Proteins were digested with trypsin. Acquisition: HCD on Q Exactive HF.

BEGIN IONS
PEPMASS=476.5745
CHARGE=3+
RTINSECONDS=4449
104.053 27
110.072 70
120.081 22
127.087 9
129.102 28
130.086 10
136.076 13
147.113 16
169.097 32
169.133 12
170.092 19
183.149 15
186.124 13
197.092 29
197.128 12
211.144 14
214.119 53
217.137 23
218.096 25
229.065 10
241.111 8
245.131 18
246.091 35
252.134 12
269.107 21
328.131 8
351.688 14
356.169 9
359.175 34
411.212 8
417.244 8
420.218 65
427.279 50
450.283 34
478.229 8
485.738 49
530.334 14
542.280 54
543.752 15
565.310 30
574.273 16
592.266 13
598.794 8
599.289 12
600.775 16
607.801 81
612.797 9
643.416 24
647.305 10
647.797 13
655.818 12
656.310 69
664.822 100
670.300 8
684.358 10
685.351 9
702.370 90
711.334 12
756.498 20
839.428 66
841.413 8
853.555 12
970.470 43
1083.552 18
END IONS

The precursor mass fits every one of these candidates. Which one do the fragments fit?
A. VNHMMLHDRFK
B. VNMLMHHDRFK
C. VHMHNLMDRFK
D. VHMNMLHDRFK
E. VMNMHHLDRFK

It's B: VNMLMHHDRFK.

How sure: very high
Explained peaks: y10++ at 664.822 | y5+ at 702.370 | y9++ at 607.801 | imm(H) at 110.072 | y10-NH3++ at 656.310 | y6+ at 839.428 | y6++ at 420.218 | y8++ at 542.280 | b2+ at 214.119 | y7++ at 485.738 | y7+ at 970.470 | internal NM at 246.091 | y3+ at 450.283 | internal NML at 359.175 | y4+ at 565.310 | b2-NH3+ at 197.092 | y1-H2O+ at 129.102 | imm(M) at 104.053 | internal NM-CO at 218.096 | internal ML-CO at 217.137 | imm(F) at 120.081 | internal MH at 269.107 | y8+ at 1083.552 | internal ML at 245.131 | y1+ at 147.113 | y5++ at 351.688 | a2+ at 186.124 | y9-NH3++ at 599.289 | y10-H2O++ at 655.818 | y1-NH3+ at 130.086 | y5-H2O+ at 684.358 | b3-NH3+ at 328.131 | y6-H2O++ at 411.212 | internal MH-CO at 241.111 | y9-H2O++ at 598.794